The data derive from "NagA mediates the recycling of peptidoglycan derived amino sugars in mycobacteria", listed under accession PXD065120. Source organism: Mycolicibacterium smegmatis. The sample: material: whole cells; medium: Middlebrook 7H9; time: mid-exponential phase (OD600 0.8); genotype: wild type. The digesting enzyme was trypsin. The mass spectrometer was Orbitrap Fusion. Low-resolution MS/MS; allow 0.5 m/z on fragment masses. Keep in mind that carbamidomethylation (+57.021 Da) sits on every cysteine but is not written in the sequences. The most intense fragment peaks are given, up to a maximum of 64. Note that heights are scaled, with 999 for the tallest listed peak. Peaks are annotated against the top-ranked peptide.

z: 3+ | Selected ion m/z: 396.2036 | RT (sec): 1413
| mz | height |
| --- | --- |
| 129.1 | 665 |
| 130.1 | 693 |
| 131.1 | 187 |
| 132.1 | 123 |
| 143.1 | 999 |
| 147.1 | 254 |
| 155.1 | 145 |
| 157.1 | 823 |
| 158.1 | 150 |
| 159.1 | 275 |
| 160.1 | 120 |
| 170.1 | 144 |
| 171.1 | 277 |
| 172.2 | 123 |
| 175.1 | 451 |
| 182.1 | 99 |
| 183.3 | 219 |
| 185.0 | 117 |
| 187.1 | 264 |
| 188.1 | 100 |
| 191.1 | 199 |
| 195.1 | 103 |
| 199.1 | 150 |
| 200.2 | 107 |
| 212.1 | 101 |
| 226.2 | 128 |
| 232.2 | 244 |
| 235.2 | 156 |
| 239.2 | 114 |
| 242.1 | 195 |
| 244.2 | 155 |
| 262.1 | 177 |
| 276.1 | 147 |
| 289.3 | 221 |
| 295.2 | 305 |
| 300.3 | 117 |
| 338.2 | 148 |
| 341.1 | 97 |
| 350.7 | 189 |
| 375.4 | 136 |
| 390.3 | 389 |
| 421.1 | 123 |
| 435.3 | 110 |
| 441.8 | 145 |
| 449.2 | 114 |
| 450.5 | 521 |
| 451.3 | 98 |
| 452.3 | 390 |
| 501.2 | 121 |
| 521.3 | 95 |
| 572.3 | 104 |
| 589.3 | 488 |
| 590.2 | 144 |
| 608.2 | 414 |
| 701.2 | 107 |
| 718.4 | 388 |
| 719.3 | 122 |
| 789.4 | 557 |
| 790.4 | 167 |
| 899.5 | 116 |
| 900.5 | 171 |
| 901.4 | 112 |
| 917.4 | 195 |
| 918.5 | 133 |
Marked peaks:
y1	175.1
y2	289.3
y3	452.3
y4	589.3
y4++	295.2
y5	718.4
y6	789.4
y7	917.4
b2	157.1
b5++	235.2
y3-NH3	435.3
y4-NH3	572.3
y7-NH3	900.5
a2	129.1
prec-H2O+++	390.3
y4 iso1	590.2
y5 iso1	719.3
y6 iso1	790.4
y7-NH3 iso1	901.4
y7 iso1	918.5
Hits:
1) VGLQAEHYNR	0.99
Molecular formula: C51H79N17O16
Calculated mass: 1185.5891 Da
Intensity explained: 41%
Bonds covered: 8 of 9
Order not fixed by the main ion series: V1-G2